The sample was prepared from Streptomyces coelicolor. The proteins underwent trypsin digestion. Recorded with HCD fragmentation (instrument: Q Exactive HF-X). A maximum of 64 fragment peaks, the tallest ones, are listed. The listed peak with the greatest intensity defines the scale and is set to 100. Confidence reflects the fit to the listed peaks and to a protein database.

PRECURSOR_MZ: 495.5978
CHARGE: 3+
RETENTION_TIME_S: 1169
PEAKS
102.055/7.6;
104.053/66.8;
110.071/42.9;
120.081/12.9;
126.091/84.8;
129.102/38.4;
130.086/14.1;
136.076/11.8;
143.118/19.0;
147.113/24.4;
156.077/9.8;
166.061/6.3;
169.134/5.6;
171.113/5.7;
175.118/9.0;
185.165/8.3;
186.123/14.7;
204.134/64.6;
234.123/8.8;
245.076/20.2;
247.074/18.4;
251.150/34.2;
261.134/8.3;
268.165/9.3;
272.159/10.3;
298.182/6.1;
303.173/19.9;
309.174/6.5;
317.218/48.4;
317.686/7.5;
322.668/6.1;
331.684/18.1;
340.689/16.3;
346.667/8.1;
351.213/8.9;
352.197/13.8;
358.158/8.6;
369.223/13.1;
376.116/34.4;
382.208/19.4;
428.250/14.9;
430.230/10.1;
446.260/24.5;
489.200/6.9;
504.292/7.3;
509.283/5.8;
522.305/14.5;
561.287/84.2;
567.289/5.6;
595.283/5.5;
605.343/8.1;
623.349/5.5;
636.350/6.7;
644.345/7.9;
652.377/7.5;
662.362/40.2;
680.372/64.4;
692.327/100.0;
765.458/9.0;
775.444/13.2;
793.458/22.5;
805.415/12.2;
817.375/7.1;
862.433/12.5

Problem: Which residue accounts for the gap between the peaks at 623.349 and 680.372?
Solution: Taking the difference yields 57.023, in agreement with glycine (G), residue mass 57.021.

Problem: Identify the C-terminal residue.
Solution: K, lysine.

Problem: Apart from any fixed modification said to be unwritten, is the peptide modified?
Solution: Yes. Present: acetylation on K4.

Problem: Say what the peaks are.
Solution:
  147.113 y(1)
  204.134 y(2)
  317.218 y(3)
  446.260 y(4)
  561.287 y(5)
  692.327 y(6)
  346.667 y(6)^2
  805.415 y(7)
  862.433 y(8)
  251.150 b(2)
  352.197 b(3)
  522.305 b(4)
  623.349 b(5)
  680.372 b(6)
  340.689 b(6)^2
  793.458 b(7)
  129.102 y(1)-H2O
  130.086 y(1)-NH3
  186.123 y(2)-H2O
  428.250 y(4)-H2O
  504.292 b(4)-H2O
  605.343 b(5)-H2O
  303.173 b(5)-H2O^2
  662.362 b(6)-H2O
  331.684 b(6)-H2O^2
  775.444 b(7)-H2O
  652.377 a(6)
  765.458 a(7)
  171.113 internal GL
  245.076 internal DE
  247.074 internal MD
  272.159 internal TK(ac)
  358.158 internal DEL
  376.116 internal MDE
  430.230 internal TK(ac)TG
  489.200 internal LMDE
  102.055 imm. E
  104.053 imm. M
  110.071 imm. H
  126.091 imm. K(ac)-NH3
  143.118 imm. K(ac)

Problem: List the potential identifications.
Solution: LHTK(ac)TGLMDELGK (prob. 99%)

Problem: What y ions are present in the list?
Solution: y1, y2, y3, y4, y5, y6, y7 and y8.